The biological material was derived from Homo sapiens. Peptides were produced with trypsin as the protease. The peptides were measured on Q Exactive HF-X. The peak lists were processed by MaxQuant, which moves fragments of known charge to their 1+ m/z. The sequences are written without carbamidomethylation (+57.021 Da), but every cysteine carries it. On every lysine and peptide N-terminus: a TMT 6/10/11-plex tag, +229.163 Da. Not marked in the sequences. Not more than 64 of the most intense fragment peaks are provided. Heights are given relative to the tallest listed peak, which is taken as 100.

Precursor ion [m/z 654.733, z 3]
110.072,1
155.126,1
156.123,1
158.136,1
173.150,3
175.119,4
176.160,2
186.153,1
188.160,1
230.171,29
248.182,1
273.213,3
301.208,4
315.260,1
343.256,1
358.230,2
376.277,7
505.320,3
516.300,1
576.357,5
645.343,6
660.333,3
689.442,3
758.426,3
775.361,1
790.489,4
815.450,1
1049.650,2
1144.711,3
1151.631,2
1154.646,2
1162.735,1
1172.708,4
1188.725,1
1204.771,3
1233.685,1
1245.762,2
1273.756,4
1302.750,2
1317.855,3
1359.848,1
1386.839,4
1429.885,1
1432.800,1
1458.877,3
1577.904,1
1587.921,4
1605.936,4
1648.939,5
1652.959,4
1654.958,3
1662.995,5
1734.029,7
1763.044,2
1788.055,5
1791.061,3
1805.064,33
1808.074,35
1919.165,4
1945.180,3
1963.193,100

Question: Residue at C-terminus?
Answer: That is lysine (K).

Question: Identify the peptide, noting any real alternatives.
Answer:
- AGGTEIGKTLAEK, near certain

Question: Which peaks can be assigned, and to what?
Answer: 230.17 is tag ion; 273.21 is a1; 301.21 is b1; 358.23 is b2; 376.28 is y1; 505.32 is y2; 516.30 is b4; 576.36 is y3; 645.34 is b5; 689.44 is y4; 758.43 is b6; 790.49 is y5; 815.45 is b7; 1144.71 is a8; 1172.71 is b8; 1204.77 is y7; 1245.76 is a9; 1273.76 is b9; 1317.86 is y8; 1386.84 is b10

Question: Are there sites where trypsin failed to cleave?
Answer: 1; cleavage was missed after K8.

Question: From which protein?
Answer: Zinc finger Ran-binding domain-containing protein 2 (ZRANB2, O95218), residues 47 to 59.